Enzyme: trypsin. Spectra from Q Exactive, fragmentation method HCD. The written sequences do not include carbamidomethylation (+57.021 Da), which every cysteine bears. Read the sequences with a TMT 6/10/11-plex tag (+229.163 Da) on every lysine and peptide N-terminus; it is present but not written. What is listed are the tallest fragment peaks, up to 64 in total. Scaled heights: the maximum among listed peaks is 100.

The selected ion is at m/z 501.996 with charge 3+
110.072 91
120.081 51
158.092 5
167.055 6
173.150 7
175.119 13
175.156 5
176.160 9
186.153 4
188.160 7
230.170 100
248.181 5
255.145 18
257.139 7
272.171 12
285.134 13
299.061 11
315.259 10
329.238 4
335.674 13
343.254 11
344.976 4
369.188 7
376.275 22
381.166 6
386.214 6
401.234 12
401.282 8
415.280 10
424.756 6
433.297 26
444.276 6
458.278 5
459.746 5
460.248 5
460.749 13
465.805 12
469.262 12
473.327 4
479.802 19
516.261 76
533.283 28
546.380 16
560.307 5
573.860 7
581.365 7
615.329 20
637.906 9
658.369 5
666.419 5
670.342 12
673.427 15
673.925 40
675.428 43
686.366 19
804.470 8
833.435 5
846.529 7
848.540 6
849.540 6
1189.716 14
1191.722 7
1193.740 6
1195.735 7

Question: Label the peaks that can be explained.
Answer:
376.28	y1 +K
433.30	y2 +G
546.38	y3 +I
675.43	y4 +E
804.47	y5 +E
581.37	y6(2+) +K
343.25	b1 +L
415.28	b3(2+) +KE
479.80	b4(2+) +E
315.26	a1
230.17	intact tag

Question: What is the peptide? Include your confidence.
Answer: LKEEIGK, confident, 98%

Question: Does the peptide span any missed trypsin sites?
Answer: 1: after K2.

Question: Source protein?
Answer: Apolipoprotein A-IV (APOA4, P06727), residues 98 to 104; number of other genes with the same peptide: 1.

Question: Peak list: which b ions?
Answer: b1, b3 and b4.